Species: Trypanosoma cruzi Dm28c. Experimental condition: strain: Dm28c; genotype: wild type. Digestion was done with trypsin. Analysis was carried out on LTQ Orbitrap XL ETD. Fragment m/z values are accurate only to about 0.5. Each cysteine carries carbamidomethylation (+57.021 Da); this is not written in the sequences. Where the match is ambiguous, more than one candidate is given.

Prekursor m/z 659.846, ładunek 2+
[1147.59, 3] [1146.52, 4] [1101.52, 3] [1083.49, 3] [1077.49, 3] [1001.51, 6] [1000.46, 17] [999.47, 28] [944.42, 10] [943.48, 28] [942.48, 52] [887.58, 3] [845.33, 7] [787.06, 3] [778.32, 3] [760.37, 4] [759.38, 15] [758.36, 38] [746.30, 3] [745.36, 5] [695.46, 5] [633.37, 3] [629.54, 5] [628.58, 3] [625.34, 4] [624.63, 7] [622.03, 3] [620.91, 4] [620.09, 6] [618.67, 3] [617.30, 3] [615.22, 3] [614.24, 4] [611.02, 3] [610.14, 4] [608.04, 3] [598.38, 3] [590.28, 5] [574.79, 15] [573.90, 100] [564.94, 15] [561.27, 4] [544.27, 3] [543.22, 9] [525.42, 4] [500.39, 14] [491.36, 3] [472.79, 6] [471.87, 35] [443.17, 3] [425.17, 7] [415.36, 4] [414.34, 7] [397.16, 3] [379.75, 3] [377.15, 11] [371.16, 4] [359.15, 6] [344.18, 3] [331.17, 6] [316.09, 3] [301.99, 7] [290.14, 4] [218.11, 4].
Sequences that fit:
  ATFGPSPACVLAK (0.99)
Modified residues: only the fixed ones; Molecular formula: C59H95N15O17S; Monoisotopic mass: 1317.6751 Da; Cleavages seen: 8 of 12; Protein's organism: Trypanosoma cruzi
Peak labels:
[1147.59, 3][y11 13C] [1146.52, 4][y11] [1101.52, 3][b11] [1083.49, 3][b11-H2O] [1077.49, 3][n/a] [1001.51, 6][n/a] [1000.46, 17][y10 13C] [999.47, 28][y10] [944.42, 10][n/a] [943.48, 28][y9 13C] [942.48, 52][y9] [887.58, 3][n/a] [845.33, 7][y8] [787.06, 3][n/a] [778.32, 3][n/a] [760.37, 4][n/a] [759.38, 15][y7 13C] [758.36, 38][y7] [746.30, 3][n/a] [745.36, 5][n/a] [695.46, 5][n/a] [633.37, 3][n/a] [629.54, 5][n/a] [628.58, 3][n/a] [625.34, 4][n/a] [624.63, 7][n/a] [622.03, 3][n/a] [620.91, 4][n/a] [620.09, 6][n/a] [618.67, 3][n/a] [617.30, 3][n/a] [615.22, 3][n/a] [614.24, 4][n/a] [611.02, 3][n/a] [610.14, 4][n/a] [608.04, 3][n/a] [598.38, 3][n/a] [590.28, 5][y5] [574.79, 15][n/a] [573.90, 100][y11++] [564.94, 15][y11-H2O++] [561.27, 4][b6] [544.27, 3][b6-H2O 13C] [543.22, 9][b6-H2O] [525.42, 4][n/a] [500.39, 14][y10++] [491.36, 3][n/a] [472.79, 6][n/a] [471.87, 35][y9++] [443.17, 3][n/a] [425.17, 7][n/a] [415.36, 4][n/a] [414.34, 7][n/a] [397.16, 3][n/a] [379.75, 3][y7++] [377.15, 11][b4] [371.16, 4][n/a] [359.15, 6][b4-H2O] [344.18, 3][n/a] [331.17, 6][y3] [316.09, 3][n/a] [301.99, 7][n/a] [290.14, 4][n/a] [218.11, 4][y2].